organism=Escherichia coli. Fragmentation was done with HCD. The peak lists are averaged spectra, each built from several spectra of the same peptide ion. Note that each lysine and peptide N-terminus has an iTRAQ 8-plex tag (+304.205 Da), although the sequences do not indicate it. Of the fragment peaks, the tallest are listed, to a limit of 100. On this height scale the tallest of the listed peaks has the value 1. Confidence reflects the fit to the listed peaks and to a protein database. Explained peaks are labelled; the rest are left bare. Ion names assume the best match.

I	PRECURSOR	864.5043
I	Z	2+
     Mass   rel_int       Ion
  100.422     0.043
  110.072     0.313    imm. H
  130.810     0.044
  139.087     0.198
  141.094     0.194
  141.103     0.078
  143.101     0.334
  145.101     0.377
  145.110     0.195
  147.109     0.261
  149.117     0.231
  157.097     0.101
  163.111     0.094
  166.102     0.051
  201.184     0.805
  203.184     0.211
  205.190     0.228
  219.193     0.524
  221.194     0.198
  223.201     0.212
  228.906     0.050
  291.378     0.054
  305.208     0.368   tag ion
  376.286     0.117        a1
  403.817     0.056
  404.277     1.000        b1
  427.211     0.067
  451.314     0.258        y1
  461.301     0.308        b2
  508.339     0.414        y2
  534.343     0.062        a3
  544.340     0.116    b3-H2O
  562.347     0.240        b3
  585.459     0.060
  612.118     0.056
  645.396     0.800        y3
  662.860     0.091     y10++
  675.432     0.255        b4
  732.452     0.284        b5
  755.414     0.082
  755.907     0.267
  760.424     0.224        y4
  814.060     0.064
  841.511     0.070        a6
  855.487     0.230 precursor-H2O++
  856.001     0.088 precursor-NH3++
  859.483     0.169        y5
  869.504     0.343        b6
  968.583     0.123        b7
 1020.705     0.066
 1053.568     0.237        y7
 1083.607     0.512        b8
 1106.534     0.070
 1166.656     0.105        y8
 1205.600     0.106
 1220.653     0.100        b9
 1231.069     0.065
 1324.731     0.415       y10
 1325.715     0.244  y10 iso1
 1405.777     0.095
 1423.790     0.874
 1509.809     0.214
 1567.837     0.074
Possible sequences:
1. VGTIGHVDHGK	very strong
Modifications: only the fixed ones | Backbone bonds with an ion: 10 of 10